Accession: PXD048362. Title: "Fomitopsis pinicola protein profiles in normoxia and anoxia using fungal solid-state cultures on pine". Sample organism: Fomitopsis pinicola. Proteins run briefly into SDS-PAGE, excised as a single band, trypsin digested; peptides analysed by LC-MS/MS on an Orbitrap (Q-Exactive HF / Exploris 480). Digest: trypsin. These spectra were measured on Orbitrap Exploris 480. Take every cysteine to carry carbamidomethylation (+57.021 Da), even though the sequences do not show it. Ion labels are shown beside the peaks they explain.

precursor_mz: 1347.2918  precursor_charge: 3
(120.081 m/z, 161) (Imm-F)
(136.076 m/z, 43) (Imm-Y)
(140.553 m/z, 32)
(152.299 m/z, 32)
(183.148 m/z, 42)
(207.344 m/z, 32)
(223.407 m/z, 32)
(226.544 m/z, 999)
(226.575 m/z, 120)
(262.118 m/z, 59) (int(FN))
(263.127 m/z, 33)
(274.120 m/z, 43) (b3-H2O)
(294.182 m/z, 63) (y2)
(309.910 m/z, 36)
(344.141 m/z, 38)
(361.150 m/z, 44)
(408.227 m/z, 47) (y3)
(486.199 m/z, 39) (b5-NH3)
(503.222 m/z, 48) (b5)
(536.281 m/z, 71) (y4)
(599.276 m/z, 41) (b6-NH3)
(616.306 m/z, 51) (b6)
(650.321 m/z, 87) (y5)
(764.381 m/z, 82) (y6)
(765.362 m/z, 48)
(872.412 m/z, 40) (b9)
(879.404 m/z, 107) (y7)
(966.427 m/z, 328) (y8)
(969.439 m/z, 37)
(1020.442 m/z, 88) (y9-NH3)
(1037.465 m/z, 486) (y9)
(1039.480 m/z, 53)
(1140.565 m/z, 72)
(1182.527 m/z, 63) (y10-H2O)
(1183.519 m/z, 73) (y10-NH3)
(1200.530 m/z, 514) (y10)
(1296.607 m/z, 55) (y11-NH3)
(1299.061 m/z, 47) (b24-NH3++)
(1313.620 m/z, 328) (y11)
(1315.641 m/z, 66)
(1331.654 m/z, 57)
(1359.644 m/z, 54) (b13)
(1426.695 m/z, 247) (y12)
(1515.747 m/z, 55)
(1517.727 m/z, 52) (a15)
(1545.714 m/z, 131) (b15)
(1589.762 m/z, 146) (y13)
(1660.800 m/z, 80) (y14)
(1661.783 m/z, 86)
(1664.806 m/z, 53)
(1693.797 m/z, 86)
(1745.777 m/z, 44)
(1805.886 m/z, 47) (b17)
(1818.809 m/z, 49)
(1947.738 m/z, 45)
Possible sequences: {"GSFNPLGAQSRDESVFLDDDQTAYLLYASDNNQNFK": "99%"}
Modified residues: none | Monoisotopic mass: 4038.8508 Da | Bonds covered: 19 of 35 | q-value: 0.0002 | Measured neutral mass: 4038.854 Da